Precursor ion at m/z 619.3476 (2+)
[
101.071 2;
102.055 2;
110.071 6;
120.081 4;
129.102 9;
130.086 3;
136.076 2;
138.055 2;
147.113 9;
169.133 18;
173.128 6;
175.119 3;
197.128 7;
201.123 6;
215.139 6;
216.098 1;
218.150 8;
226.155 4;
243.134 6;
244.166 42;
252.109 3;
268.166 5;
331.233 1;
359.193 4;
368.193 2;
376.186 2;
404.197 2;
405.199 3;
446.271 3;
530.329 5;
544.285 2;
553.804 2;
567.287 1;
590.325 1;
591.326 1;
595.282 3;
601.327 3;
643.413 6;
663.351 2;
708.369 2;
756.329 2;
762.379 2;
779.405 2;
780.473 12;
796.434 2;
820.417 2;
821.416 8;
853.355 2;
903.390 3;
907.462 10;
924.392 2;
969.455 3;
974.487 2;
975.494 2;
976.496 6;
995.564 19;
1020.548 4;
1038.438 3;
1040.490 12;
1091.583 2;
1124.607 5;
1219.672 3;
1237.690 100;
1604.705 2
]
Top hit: LESQHLAQIAK
Probability correct: 99%
Molecular formula: C54H92N16O17; Calculated mass: 1236.6826 Da; Cleavages seen: 9 of 10; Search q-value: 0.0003
Marked peaks:
[
101.071 2 <imm(Q)>;
102.055 2 <imm(E)>;
110.071 6 <imm(H)>;
120.081 4 <unassigned>;
129.102 9 <y1-H2O>;
130.086 3 <y1-NH3>;
136.076 2 <unassigned>;
138.055 2 <unassigned>;
147.113 9 <y1>;
169.133 18 <unassigned>;
173.128 6 <unassigned>;
175.119 3 <unassigned>;
197.128 7 <unassigned>;
201.123 6 <y2-NH3>;
215.139 6 <a2>;
216.098 1 <unassigned>;
218.150 8 <y2>;
226.155 4 <unassigned>;
243.134 6 <b2>;
244.166 42 <unassigned>;
252.109 3 <unassigned>;
268.166 5 <unassigned>;
331.233 1 <y3>;
359.193 4 <unassigned>;
368.193 2 <unassigned>;
376.186 2 <unassigned>;
404.197 2 <unassigned>;
405.199 3 <unassigned>;
446.271 3 <unassigned>;
530.329 5 <y5>;
544.285 2 <unassigned>;
553.804 2 <y10-H2O^2+>;
567.287 1 <a5>;
590.325 1 <unassigned>;
591.326 1 <unassigned>;
595.282 3 <b5>;
601.327 3 <unassigned>;
643.413 6 <y6>;
663.351 2 <unassigned>;
708.369 2 <b6>;
756.329 2 <unassigned>;
762.379 2 <b7-NH3>;
779.405 2 <b7>;
780.473 12 <y7>;
796.434 2 <unassigned>;
820.417 2 <unassigned>;
821.416 8 <unassigned>;
853.355 2 <unassigned>;
903.390 3 <unassigned>;
907.462 10 <b8>;
924.392 2 <unassigned>;
969.455 3 <unassigned>;
974.487 2 <unassigned>;
975.494 2 <unassigned>;
976.496 6 <unassigned>;
995.564 19 <y9>;
1020.548 4 <b9>;
1038.438 3 <unassigned>;
1040.490 12 <unassigned>;
1091.583 2 <b10>;
1124.607 5 <y10>;
1219.672 3 <unassigned>;
1237.690 100 <p>;
1604.705 2 <unassigned>
]

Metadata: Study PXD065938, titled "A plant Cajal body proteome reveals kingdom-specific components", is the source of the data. The sample derives from Nicotiana benthamiana. For digestion, trypsin was used. The software merged each recognised isotope cluster into one peak at charge 1.